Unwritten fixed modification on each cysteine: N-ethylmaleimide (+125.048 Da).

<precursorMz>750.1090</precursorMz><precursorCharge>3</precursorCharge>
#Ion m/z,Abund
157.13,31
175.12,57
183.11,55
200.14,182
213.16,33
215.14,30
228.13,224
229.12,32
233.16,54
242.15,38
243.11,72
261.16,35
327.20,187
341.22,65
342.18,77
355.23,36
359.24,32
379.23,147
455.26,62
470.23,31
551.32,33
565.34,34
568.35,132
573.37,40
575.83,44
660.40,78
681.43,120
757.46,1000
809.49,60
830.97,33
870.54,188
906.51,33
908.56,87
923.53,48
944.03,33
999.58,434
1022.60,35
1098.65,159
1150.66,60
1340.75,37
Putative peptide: NLVQLLQVNQVEIPSTIALR
Estimated probability: 99%
Formula: C100H174N28O30
Share of listed intensity explained: 90%
Annotation: 175.12 -> y1, 359.24 -> y3, 573.37 -> y5, 660.40 -> y6, 757.46 -> y7, 379.23 -> y7++, 870.54 -> y8, 999.58 -> y9, 1098.65 -> y10, 1340.75 -> y12, 228.13 -> b2, 327.20 -> b3, 455.26 -> b4, 568.35 -> b5, 681.43 -> b6, 809.49 -> b7, 908.56 -> b8, 1022.60 -> b9, 1150.66 -> b10, 551.32 -> b5-NH3, 200.14 -> a2, 213.16 -> internal LV, 215.14 -> internal TI, 229.12 -> internal VE, 242.15 -> internal QL, 243.11 -> internal NQ, 341.22 -> internal LVQ, 342.18 -> internal QVN, 355.23 -> internal QLL, 470.23 -> internal QVNQ

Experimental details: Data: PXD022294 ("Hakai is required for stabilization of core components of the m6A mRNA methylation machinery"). The specimen is from Drosophila melanogaster. Sample details: strain: S2R+; material: cells; genotype: control knockdown (lacZ dsRNA). Digestion protease: trypsin. Fragmentation by HCD; spectra measured on Q Exactive Plus.